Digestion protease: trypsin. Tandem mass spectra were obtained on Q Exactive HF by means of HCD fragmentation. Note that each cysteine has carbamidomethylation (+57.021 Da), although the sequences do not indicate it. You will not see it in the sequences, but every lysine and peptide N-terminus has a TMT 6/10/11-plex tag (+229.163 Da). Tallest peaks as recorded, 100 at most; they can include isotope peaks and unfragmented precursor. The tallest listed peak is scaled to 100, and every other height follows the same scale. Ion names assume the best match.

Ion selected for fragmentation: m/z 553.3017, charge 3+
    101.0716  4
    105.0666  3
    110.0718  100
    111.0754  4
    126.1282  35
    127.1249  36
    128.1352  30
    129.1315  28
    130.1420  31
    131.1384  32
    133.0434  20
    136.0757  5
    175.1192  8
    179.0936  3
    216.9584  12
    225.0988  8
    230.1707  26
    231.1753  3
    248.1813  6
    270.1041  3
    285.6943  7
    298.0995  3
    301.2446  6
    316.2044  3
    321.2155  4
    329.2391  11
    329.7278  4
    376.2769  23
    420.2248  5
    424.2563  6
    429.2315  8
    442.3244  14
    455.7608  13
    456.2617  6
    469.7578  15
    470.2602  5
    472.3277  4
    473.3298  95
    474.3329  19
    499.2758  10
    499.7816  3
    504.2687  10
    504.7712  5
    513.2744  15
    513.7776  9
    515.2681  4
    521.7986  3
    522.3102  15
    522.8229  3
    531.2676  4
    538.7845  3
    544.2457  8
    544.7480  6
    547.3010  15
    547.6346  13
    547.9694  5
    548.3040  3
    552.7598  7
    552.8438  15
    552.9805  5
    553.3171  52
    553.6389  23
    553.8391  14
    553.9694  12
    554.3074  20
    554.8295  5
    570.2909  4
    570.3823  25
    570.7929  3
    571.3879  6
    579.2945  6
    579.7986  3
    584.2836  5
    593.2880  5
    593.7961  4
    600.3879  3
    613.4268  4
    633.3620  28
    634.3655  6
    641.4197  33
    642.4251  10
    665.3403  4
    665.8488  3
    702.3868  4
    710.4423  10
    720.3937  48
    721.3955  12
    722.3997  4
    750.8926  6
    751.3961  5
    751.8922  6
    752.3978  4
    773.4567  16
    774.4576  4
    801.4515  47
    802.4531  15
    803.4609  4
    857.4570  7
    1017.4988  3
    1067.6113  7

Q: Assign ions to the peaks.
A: 110.07 imm(H), 473.33 y2, 720.39 y4, 801.45 b5, 127.12 tag reporter, 126.13 tag reporter, 641.42 b4, 131.14 tag reporter, 130.14 tag reporter, 128.14 tag reporter, 633.36 y3, 129.13 tag reporter, 230.17 whole tag, 570.38 b3, 376.28 y1, 133.04 imm(C(cam)), 474.33 y2 M+1, 773.46 a5, 469.76 b6^2, 547.30 precursor-18^3, 513.27 b7^2, 802.45 b5 M+1, 442.32 b2, 547.63 precursor-18^3 M+1, 721.40 y4 M+1, 329.24 b1, 504.27 b7-18^2, 642.43 b4 M+1, 513.78 b7^2 M+1, 429.23 y5^2, 225.10 int. HS, 857.46 y5, 634.37 y3 M+1, 571.39 b3 M+1, 301.24 a1, 420.22 y5-18^2, 470.26 b6^2 M+1, 547.97 precursor-18^3 M+2, 593.29 b8^2, 504.77 b7-18^2 M+1, 584.28 b8-18^2, 774.46 a5 M+1, 803.46 b5 M+2, 111.08 imm(H) M+1, 613.43 a4, 101.07 imm(Q), 665.34 y9^2, 702.39 y4-18, 722.40 y4 M+2, 270.10 int. CH-28, 298.10 int. CH, 548.30 precursor-18^3 M+3, 1017.50 y6, 231.18 whole tag M+1

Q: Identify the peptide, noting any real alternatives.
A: {"VIQACHSCPK": "confident"}

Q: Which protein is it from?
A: Ankyrin repeat and SOCS box-containing 4 (Asb4, A0ABK0LWN7), residues 365 to 374.

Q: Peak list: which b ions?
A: b1, b2, b3, b4, b5, b6, b7 and b8.

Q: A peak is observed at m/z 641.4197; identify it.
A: The peak at m/z 641.4197 is assigned to b4, which represents the first 4 residues (VIQA), charge 1+.